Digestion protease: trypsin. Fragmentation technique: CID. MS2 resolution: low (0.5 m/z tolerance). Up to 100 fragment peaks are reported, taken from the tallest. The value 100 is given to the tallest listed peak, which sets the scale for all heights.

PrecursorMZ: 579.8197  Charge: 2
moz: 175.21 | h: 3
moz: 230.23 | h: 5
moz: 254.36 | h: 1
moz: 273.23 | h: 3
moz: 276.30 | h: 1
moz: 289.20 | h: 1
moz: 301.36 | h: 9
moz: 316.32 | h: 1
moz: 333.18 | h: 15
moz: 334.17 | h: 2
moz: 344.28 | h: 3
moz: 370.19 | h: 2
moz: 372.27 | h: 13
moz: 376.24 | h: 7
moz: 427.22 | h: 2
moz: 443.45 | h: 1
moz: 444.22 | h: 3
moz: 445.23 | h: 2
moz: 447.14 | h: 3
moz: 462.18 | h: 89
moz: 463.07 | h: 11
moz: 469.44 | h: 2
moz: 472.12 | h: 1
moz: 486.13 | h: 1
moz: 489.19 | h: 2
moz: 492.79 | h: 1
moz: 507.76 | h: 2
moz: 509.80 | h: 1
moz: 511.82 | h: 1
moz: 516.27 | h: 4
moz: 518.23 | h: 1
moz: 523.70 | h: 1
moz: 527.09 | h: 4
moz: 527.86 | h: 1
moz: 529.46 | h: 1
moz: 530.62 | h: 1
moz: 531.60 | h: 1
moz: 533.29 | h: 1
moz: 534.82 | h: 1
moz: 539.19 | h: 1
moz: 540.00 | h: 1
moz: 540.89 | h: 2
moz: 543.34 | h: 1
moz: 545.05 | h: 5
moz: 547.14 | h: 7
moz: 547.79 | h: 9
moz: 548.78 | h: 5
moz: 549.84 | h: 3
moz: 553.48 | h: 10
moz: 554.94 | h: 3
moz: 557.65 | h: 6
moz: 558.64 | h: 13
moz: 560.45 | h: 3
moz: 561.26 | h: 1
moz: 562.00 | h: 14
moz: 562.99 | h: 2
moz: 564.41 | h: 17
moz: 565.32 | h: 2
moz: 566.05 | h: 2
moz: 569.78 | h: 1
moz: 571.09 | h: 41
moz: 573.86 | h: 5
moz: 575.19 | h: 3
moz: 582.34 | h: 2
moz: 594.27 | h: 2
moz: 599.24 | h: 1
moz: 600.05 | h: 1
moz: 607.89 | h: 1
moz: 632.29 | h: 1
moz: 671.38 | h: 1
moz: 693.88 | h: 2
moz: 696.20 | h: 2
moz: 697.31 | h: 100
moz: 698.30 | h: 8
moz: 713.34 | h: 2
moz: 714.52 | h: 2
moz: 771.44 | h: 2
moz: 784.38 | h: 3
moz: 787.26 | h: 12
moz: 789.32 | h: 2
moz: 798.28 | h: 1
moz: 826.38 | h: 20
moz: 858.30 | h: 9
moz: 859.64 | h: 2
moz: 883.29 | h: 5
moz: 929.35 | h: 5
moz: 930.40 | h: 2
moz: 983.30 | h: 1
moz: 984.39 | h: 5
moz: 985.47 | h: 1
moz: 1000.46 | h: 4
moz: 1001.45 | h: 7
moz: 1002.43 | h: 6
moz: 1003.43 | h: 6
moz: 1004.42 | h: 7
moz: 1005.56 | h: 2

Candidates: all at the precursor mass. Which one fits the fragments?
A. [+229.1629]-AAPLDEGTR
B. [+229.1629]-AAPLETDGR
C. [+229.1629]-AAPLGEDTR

A = [+229.1629]-AAPLDEGTR.

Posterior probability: 99%
Peak labels:
697.31 b5
462.18 y4
571.09 prec-H2O^2
826.38 b6
564.41 b4-H2O
333.18 y3
372.27 b2
787.26 y7
463.07 y4+i
858.30 y8
301.36 b1
698.30 b5+i
883.29 b7
984.39 b8
444.22 y4-H2O
344.28 a2
273.23 a1
175.21 y1
582.34 b4
565.32 b4-H2O+i
985.47 b8+i